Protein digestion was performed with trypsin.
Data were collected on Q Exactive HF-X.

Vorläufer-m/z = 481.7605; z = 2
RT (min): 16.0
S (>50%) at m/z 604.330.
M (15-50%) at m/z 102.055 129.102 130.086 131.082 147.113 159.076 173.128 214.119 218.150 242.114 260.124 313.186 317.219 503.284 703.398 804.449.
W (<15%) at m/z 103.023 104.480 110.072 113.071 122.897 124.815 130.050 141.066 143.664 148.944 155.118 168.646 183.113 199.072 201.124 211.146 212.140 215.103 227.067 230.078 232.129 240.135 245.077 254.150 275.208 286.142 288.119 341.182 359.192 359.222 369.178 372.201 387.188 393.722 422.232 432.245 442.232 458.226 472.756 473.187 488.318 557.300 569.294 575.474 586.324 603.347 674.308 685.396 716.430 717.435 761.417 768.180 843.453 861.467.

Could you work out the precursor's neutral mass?
It comes to 961.506 Da, via (m/z − 1.00728) × 2.

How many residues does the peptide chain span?
10 residues long.

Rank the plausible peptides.
TGTVTADVAK
P(correct): 99%

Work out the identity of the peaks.
y1-H2O	129.102
y1-NH3	130.086
a2	131.082
b2-H2O	141.066
y1	147.113
b2	159.076
y2-NH3	201.124
internal-DV	215.103
y2	218.150
a3	232.129
b3-H2O	242.114
b3	260.124
internal-ADV	286.142
internal-TAD	288.119
y3	317.219
b4-H2O	341.182
b4	359.192
internal-VTAD	387.188
y8-H2O(2+)	393.722
y9-H2O(2+)	422.232
y4	432.245
b5-H2O	442.232
precursor-H2O(2+)	472.756
y5	503.284
y6-H2O	586.324
y6	604.330
y7	703.398
y8	804.449
y9-H2O	843.453
y9	861.467

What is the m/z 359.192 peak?
m/z 359.192 is assigned as b4, that is, the first 4 residues (TGTV), charge 1+.

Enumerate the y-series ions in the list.
y1, y2, y3, y4, y5, y6, y7, y8 and y9.

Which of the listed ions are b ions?
b2, b3 and b4.

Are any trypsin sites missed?
Zero.